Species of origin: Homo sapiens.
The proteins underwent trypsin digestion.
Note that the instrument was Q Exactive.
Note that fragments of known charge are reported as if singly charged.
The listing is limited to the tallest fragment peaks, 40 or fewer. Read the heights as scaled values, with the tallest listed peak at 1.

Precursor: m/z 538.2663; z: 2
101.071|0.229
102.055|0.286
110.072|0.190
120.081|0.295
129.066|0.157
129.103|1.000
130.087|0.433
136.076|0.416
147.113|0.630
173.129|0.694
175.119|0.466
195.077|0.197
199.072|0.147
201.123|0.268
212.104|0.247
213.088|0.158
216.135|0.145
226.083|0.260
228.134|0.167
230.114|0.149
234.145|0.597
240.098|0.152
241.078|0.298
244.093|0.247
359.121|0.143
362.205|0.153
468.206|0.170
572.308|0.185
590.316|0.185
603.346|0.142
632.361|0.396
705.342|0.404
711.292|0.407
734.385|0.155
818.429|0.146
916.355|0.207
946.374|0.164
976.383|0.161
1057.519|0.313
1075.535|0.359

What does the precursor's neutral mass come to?
1074.518 Da, found by subtracting 1.00728 from the m/z and multiplying the difference by 2.

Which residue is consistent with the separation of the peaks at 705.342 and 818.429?
The residue matching the gap of 113.087 is leucine or isoleucine (L/I), residue mass 113.084.

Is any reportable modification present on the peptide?
No reportable modification.

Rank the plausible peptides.
  QELDENISK	99%

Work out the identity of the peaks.
  147.113 y1
  234.145 y2
  590.316 y5
  705.342 y6
  818.429 y7
  129.103 y1-H2O
  130.087 y1-NH3
  216.135 y2-H2O
  572.308 y5-H2O
  240.098 b2-H2O
  468.206 b4-H2O
  711.292 b6-H2O
  101.071 a1
  230.114 a2
  1075.535 p
  359.121 int(DEN)
  102.055 immonium E

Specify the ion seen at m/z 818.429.
Ion y7 is the peak at m/z 818.429: the last 7 residues (LDENISK), charge 1+.

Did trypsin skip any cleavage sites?
None.

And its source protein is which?
Probable helicase senataxin (SETX, Q7Z333), residues 2110 to 2118.